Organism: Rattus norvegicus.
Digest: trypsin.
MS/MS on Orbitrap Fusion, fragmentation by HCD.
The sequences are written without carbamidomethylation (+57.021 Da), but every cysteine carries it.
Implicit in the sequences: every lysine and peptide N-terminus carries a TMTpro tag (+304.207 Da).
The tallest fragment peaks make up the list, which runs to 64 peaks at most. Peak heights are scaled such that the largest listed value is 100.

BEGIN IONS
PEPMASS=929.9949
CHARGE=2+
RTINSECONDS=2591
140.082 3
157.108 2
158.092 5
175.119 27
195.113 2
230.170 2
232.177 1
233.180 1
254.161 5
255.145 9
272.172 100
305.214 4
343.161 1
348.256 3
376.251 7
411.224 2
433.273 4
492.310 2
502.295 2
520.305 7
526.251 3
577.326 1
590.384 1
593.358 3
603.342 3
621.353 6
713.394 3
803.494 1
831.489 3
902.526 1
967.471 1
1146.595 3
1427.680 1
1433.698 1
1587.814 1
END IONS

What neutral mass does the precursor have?
The m/z less the proton mass (1.00728), all multiplied by 2, is 1857.975 Da.

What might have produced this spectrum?
AGSTPLAEDVQVDPR 99%

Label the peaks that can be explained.
157.108: y1-H2O
158.092: y1-NH3
175.119: y1
254.161: y2-H2O
255.145: y2-NH3
272.172: y2
305.214: intact tag
343.161: internal-DVQ
348.256: a1
376.251: b1
411.224: internal-PLAE
433.273: b2
492.310: a3
502.295: b3-H2O
520.305: b3
526.251: internal-PLAED
593.358: a4
603.342: b4-H2O
621.353: b4
713.394: y6
803.494: a6
831.489: b6
902.526: b7
1146.595: b9
1587.814: b13